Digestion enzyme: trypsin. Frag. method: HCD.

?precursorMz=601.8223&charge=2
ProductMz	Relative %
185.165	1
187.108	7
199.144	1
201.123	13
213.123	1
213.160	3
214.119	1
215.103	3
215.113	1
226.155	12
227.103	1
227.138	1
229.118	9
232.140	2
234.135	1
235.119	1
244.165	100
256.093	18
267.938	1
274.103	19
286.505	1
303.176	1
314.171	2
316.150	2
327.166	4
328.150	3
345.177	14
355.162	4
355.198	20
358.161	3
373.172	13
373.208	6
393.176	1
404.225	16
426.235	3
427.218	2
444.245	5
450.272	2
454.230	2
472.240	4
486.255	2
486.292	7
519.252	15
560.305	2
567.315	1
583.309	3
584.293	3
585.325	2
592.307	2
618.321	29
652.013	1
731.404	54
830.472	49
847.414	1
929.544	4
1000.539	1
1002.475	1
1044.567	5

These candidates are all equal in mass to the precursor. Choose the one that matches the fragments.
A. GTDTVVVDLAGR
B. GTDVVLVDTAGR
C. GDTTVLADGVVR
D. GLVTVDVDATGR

Result: B, GTDVVLVDTAGR. Matched ions (b and y): 5 for A, 13 for B, 2 for C and 5 for D.

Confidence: 99%
Fragment annotation: 731.404 -> y7; 830.472 -> y8; 618.321 -> y6; 274.103 -> b3; 256.093 -> b3-H2O; 404.225 -> y4; 519.252 -> y5; 345.177 -> a4; 373.172 -> b4; 187.108 -> int. DV-CO; 444.245 -> a5; 1044.567 -> y10; 472.240 -> b5; 929.544 -> y9; 355.162 -> b4-H2O; 215.103 -> int. DV; 213.160 -> int. VL; 454.230 -> b5-H2O; 314.171 -> int. DVV; 232.140 -> y2; 585.325 -> b6; 316.150 -> int. TDV; 199.144 -> int. VV; 215.113 -> y2-NH3; 303.176 -> y3; 567.315 -> b6-H2O; 185.165 -> int. VL-CO